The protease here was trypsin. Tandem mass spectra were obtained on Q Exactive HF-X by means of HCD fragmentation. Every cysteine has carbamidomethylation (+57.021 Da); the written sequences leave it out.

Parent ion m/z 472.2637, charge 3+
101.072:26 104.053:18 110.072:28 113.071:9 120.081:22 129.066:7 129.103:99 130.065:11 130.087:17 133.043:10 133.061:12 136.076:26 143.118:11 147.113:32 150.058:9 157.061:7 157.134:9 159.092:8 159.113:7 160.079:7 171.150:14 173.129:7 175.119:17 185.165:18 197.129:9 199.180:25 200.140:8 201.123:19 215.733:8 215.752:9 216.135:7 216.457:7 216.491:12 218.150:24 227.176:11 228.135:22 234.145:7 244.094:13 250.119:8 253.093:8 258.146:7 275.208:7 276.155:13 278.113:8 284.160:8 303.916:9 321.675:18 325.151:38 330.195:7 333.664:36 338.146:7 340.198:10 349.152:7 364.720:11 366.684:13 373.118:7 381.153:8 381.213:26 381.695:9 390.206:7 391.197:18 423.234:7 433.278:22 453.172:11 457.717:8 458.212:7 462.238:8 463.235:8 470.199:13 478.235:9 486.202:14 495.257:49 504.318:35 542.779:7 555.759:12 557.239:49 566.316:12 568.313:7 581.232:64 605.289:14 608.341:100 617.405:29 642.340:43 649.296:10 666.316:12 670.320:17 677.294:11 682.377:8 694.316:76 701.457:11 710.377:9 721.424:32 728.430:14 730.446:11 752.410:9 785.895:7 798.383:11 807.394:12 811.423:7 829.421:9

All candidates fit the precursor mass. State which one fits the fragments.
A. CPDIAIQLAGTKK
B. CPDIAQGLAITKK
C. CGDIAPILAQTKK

CPDIAIQLAGTKK, candidate A.

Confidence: 99%
Fragment assignments: Q immonium 101.072 | y1-18 129.103 | y1-17 130.087 | a1 133.043 | y1 147.113 | y2 275.208 | y7-17^2+ 364.720 | b3 373.118 | y4 433.278 | b4 486.202 | y5 504.318 | b5 557.239 | y6 617.405 | b6 670.320 | y7-17 728.430 | b7 798.383
Probable co-eluting peptide: AEHDQLLLNYAK/3 at m/z 472.25, with y2 218.150 | b3 338.146 | y3 381.213 | b4 453.172 | y4 495.257 | b5 581.232 | y5 608.341 | b6 694.316 | y6 721.424